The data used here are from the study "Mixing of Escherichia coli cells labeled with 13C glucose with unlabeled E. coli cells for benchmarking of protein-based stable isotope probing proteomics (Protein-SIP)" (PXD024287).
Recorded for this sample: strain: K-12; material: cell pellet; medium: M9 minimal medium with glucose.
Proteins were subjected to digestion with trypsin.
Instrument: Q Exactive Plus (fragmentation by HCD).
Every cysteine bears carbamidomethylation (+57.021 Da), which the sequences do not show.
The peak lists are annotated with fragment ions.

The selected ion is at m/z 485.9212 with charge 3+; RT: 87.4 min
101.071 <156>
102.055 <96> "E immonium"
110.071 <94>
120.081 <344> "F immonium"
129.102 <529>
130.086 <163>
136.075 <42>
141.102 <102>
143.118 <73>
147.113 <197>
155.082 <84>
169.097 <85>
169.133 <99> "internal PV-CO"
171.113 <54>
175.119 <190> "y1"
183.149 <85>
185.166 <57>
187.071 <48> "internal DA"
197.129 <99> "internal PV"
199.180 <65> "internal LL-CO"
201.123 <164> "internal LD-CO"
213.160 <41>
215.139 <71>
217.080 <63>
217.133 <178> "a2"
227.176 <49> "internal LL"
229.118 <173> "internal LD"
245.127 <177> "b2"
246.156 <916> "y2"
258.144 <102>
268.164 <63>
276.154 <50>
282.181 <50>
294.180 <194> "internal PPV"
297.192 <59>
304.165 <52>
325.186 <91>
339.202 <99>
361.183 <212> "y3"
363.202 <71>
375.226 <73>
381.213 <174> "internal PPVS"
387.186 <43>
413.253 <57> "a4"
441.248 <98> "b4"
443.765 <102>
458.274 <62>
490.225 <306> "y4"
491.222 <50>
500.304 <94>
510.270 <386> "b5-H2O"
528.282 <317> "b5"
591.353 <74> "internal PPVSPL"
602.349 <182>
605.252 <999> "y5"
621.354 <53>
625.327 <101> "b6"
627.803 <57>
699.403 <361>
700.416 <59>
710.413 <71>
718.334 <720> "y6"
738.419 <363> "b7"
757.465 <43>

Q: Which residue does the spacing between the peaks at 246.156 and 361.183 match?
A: The two peaks differ by 115.027; this matches aspartate (D), residue mass 115.027.

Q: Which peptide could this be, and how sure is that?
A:
- FPPVSPLLDEDAR	almost certain, 99%

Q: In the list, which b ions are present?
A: b2, b4, b5, b6 and b7.